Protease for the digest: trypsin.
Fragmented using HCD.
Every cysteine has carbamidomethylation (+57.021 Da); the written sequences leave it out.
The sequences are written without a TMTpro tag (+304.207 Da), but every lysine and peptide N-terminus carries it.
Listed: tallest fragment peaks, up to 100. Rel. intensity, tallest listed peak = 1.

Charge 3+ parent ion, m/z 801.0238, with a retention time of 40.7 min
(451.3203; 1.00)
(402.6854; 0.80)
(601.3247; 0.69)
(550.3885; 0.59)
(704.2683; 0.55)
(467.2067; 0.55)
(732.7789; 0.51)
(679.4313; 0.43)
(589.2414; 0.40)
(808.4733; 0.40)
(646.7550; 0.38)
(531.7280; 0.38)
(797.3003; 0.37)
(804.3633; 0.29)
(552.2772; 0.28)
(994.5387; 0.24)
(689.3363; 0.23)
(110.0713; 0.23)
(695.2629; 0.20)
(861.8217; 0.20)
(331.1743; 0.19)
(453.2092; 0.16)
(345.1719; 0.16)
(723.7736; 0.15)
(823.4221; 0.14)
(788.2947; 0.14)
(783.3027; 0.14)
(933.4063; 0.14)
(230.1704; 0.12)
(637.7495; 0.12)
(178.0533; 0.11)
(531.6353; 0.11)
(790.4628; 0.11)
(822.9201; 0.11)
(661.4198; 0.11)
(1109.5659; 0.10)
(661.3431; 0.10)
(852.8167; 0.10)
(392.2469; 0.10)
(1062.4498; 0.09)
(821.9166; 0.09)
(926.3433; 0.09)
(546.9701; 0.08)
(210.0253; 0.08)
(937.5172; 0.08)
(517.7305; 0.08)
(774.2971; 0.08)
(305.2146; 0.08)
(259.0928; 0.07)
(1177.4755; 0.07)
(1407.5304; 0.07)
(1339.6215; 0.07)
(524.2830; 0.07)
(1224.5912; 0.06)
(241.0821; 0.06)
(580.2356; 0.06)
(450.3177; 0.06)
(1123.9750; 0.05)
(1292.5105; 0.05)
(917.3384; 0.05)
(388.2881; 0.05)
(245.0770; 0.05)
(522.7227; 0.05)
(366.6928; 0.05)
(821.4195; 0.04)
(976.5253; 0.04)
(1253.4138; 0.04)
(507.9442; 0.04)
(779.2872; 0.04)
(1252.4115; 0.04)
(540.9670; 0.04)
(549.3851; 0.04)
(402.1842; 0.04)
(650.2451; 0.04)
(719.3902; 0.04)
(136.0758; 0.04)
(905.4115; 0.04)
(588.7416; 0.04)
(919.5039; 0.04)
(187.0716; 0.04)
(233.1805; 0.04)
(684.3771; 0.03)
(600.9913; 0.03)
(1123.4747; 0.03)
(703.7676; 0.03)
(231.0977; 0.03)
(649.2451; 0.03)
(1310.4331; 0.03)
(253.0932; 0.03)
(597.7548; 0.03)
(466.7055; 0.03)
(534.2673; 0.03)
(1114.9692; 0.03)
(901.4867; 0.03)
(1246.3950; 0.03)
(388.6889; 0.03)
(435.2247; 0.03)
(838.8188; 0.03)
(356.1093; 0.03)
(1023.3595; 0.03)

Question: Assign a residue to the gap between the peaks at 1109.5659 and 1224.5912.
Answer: The gap comes to 115.0253. The residue that fits is aspartate (D), residue mass 115.0269.

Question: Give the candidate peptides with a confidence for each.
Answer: SCHDEEDDDGEEEVK
Confidence: 99%

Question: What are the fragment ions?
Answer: 451.32 (y1) | 550.39 (y2) | 679.43 (y3) | 808.47 (y4) | 937.52 (y5) | 994.54 (y6) | 1109.57 (y7) | 1224.59 (y8) | 1339.62 (y9) | 392.25 (b1) | 552.28 (b2) | 689.34 (b3) | 345.17 (b3^2) | 804.36 (b4) | 402.69 (b4^2) | 933.41 (b5) | 467.21 (b5^2) | 1062.45 (b6) | 531.73 (b6^2) | 1177.48 (b7) | 589.24 (b7^2) | 1292.51 (b8) | 646.76 (b8^2) | 1407.53 (b9) | 704.27 (b9^2) | 732.78 (b10^2) | 797.30 (b11^2) | 861.82 (b12^2) | 926.34 (b13^2) | 661.42 (y3-H2O) | 790.46 (y4-H2O) | 919.50 (y5-H2O) | 976.53 (y6-H2O) | 534.27 (b2-H2O) | 522.72 (b6-H2O^2) | 580.24 (b7-H2O^2) | 637.75 (b8-H2O^2) | 695.26 (b9-H2O^2) | 723.77 (b10-H2O^2) | 788.29 (b11-H2O^2) | 852.82 (b12-H2O^2) | 917.34 (b13-H2O^2) | 524.28 (a2) | 661.34 (a3) | 905.41 (a5) | 187.07 (internal GE) | 231.10 (internal EE-CO) | 241.08 (internal EE-H2O) | 245.08 (internal DE) | 253.09 (internal HD) | 259.09 (internal EE) | 110.07 (imm(H)) | 305.21 (cleaved tag)

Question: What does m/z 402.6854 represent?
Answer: m/z 402.6854 is identified as b4^2, representing the first 4 residues (SCHD), charge 2+.